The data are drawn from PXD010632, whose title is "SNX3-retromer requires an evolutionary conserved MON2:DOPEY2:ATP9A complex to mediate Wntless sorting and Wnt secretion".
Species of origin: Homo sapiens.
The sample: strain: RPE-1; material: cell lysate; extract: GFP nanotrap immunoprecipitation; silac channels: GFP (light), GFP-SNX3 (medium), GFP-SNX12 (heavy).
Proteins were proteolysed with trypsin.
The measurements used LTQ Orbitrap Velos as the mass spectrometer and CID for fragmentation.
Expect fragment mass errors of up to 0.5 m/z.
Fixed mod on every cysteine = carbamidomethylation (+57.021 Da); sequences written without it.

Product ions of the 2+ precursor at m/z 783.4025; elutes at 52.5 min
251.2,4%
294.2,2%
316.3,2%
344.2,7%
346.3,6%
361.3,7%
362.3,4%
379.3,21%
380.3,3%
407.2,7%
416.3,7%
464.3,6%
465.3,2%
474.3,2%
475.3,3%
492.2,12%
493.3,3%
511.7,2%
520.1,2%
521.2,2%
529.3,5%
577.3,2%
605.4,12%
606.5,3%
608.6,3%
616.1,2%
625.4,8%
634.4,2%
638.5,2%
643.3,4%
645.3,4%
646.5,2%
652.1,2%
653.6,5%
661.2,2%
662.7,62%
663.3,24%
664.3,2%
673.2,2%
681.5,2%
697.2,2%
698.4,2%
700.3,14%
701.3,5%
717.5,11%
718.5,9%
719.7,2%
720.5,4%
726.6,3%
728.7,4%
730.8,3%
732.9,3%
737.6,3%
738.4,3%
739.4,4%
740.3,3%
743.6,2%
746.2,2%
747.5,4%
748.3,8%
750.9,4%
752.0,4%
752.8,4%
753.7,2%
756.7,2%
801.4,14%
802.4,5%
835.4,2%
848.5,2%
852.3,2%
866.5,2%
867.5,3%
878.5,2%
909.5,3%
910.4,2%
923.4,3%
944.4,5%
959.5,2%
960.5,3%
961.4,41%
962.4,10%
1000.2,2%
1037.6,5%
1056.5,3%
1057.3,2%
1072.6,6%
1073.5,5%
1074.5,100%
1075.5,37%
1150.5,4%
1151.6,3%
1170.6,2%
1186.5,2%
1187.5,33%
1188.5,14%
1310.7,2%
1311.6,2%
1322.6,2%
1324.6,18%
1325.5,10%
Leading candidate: IQHILCTGNLCTK(+8)
Posterior probability: 0.99
PTMs: a heavy SILAC label on K13
Calculated monoisotopic mass: 1564.7945 Da
Bond coverage: 10 of 12
Source protein: Vacuolar protein sorting-associated protein 29 (VPS29, Q9UBQ0)
Location: 31-43
Taxon: Homo sapiens
Observed mass: 1564.790 Da
Stretches of unproven order: I1-Q2, T12-K13
Fragment assignments:
- y(3), 416.3
- y(4), 529.3
- y(5), 643.3
- y(6), 700.3
- y(7), 801.4
- y(8), 961.4
- y(9), 1074.5
- y(10), 1187.5
- y(11), 1324.6
- y(11)++, 662.7
- b(3), 379.3
- b(4), 492.2
- b(5), 605.4
- b(7), 866.5
- b(8), 923.4
- b(9), 1037.6
- b(10), 1150.5
- b(11), 1310.7
- y(8)-NH3, 944.4
- y(9)-H2O, 1056.5
- y(10)-NH3, 1170.6
- b(4)-NH3, 475.3
- b(6)-NH3, 748.3
- a(4), 464.3
- a(5), 577.3
- b(3) 13C, 380.3
- b(4) 13C, 493.3
- b(5) 13C, 606.5
- y(6) 13C, 701.3
- y(7) 13C, 802.4
- y(8) 13C, 962.4
- y(9) 13C, 1075.5
- b(10) 13C, 1151.6
- y(10) 13C, 1188.5
- b(11) 13C, 1311.6
- y(11) 13C, 1325.5